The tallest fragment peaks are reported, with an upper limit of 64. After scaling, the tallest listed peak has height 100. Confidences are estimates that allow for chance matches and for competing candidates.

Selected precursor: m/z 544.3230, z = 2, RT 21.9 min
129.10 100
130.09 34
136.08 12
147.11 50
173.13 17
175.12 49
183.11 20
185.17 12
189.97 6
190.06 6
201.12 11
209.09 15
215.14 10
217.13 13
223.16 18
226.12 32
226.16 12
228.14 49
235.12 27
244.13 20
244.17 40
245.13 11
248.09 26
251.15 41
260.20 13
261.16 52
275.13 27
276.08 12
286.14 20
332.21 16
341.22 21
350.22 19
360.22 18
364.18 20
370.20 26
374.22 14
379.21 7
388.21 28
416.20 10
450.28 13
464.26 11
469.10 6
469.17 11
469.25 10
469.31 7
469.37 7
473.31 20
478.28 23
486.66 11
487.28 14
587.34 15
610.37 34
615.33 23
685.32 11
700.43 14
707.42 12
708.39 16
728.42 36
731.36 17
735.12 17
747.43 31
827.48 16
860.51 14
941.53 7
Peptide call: GAVLHHLVNK
Assignment confidence: 99%
Formula: C49H82N16O12
Mass error: +1.5 ppm
Backbone bonds with an ion: 7 of 9
Protein: Chromosome alignment-maintaining phosphoprotein 1 (CHAMP1, Q96JM3)
Protein's organism: Homo sapiens
Observed mass: 1086.631 Da
Order not shown by the fragments: G1-V3
Peaks accounted for:
129.10,y1-H2O
261.16,y2
147.11,y1
228.14,b3
728.42,b7
610.37,y5
130.09,y1-NH3
747.43,y6
388.21,int. LHH
615.33,b6
478.28,b5
341.22,b4
244.13,y2-NH3
473.31,y4
350.22,int. VLH
360.22,y3
587.34,a6
487.28,int. VLHH
374.22,y6++
700.43,a7
860.51,y7
450.28,a5
464.26,int. HLVN
941.53,b9

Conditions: The sample was sourced from Homo sapiens. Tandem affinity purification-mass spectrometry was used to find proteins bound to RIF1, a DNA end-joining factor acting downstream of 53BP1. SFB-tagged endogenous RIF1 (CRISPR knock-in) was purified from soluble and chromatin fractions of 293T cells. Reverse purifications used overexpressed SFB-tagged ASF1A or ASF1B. Conditions of this sample: strain: HEK293T; material: cells; genotype: SFB tag knock-in at endogenous RIF1 N-terminus; treatment: bait: SFB-RIF1; extract: chromatin fraction, tandem affinity purification. Proteins were proteolysed with trypsin. The measurements used Q Exactive HF as the mass spectrometer and HCD for fragmentation.